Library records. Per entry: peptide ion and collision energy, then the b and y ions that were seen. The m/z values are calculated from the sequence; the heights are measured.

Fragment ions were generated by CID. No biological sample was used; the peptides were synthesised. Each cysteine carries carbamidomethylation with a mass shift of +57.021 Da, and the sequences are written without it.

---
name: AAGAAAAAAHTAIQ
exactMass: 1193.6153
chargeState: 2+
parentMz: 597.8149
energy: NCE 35
data:
  260.160: 19.0  # y(2)
  271.140: 2.0  # b(4)
  331.198: 1.0  # y(3)
  342.177: 5.0  # b(5)
  413.214: 7.0  # b(6)
  432.245: 5.0  # y(4)
  468.238: 10.0  # b(12) 2+
  484.251: 10.0  # b(7)
  498.267: 2.0  # y(11) 2+
  524.780: 34.0  # b(13) 2+
  526.778: 5.0  # y(12) 2+
  555.289: 13.0  # b(8)
  562.296: 3.0  # y(13) 2+
  569.304: 10.0  # y(5)
  626.326: 4.0  # b(9)
  640.341: 10.0  # y(6)
  711.378: 10.0  # y(7)
  763.385: 6.0  # b(10)
  782.416: 24.0  # y(8)
  853.453: 9.0  # y(9)
  864.432: 3.0  # b(11)
  924.490: 4.0  # y(10)
  935.469: 52.0  # b(12)
  995.527: 1.0  # y(11)
  1048.553: 100.0  # b(13)

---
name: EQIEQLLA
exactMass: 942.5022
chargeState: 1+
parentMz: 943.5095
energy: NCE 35
data:
  371.193: 3.0  # b(3)
  444.282: 2.0  # y(4)
  573.324: 2.0  # y(5)
  628.294: 4.0  # b(5)
  686.408: 2.0  # y(6)
  741.378: 38.0  # b(6)
  854.462: 100.0  # b(7)

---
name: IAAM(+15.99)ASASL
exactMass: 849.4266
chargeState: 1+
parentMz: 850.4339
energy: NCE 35
data:
  256.166: 2.0  # b(3)
  290.171: 7.0  # y(3)
  377.203: 4.0  # y(4)
  403.201: 12.0  # b(4)
  448.240: 8.0  # y(5)
  474.238: 21.0  # b(5)
  561.270: 17.0  # b(6)
  595.276: 17.0  # y(6)
  632.307: 100.0  # b(7)
  666.313: 31.0  # y(7)
  719.339: 45.0  # b(8)
  737.350: 7.0  # y(8)

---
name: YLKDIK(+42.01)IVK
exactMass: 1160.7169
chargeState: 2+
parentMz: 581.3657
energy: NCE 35
data:
  246.181: 15.0  # y(2)
  260.642: 10.0  # b(4) 2+
  277.155: 10.0  # b(2)
  317.184: 11.0  # b(5) 2+
  321.731: 1.0  # y(5) 2+
  359.265: 6.0  # y(3)
  379.245: 2.0  # y(6) 2+
  402.237: 5.0  # b(6) 2+
  405.250: 5.0  # b(3)
  443.292: 100.0  # y(7) 2+
  458.779: 14.0  # b(7) 2+
  499.834: 29.0  # y(8) 2+
  508.313: 10.0  # b(8) 2+
  520.277: 14.0  # b(4)
  529.371: 16.0  # y(4)
  633.361: 8.0  # b(5)
  642.455: 27.0  # y(5)
  757.482: 80.0  # y(6)
  803.466: 12.0  # b(6)
  885.577: 90.0  # y(7)
  916.550: 26.0  # b(7)
  998.661: 6.0  # y(8)
  1015.619: 46.0  # b(8)

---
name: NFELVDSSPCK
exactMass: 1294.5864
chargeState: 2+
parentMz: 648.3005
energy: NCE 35
data:
  262.119: 53.9  # b(2)
  307.143: 2.6  # y(2)
  391.161: 51.3  # b(3)
  396.681: 7.7  # y(7) 2+
  404.196: 56.4  # y(3)
  491.228: 46.1  # y(4)
  504.245: 48.7  # b(4)
  517.745: 5.1  # y(9) 2+
  578.260: 30.8  # y(5)
  591.279: 56.4  # y(10) 2+
  603.314: 56.4  # b(5)
  693.287: 100.0  # y(6)
  718.341: 20.5  # b(6)
  792.356: 94.9  # y(7)
  805.373: 30.8  # b(7)
  892.405: 20.5  # b(8)
  905.440: 64.1  # y(8)
  1034.482: 82.0  # y(9)
  1149.488: 69.2  # b(10)

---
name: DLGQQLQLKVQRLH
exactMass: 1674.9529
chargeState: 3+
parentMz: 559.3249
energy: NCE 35
data:
  229.118: 4.0  # b(2)
  390.746: 3.0  # y(6) 2+
  414.198: 2.0  # b(4)
  425.262: 1.0  # y(3)
  447.288: 3.0  # y(7) 2+
  511.317: 6.0  # y(8) 2+
  542.257: 5.0  # b(5)
  553.320: 1.0  # y(4)
  567.859: 5.0  # y(9) 2+
  626.356: 1.0  # b(11) 2+
  631.888: 12.0  # y(10) 2+
  652.389: 4.0  # y(5)
  655.341: 2.0  # b(6)
  695.917: 6.0  # y(11) 2+
  724.428: 100.0  # y(12) 2+
  760.949: 7.0  # b(13) 2+
  780.484: 2.0  # y(6)
  896.484: 1.0  # b(8)